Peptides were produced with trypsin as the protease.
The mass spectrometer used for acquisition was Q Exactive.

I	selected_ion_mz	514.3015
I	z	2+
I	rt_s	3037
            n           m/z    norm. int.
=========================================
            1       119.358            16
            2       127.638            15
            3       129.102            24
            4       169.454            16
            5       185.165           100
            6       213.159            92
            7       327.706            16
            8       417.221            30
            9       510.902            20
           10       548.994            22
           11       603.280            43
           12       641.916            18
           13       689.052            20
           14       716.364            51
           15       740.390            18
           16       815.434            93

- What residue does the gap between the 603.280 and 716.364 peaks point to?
  They sit 113.084 apart, and that matches leucine or isoleucine (L/I) (residue mass 113.084).

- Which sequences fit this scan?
  VIVLADQNR (highly likely)

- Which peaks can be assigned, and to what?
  {"y3 +QNR": 417.22, "y5 +AD": 603.28, "y6 +L": 716.36, "y7 +V": 815.43, "b2 +VI": 213.16, "a2": 185.17}

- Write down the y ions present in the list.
  y3, y5, y6 and y7.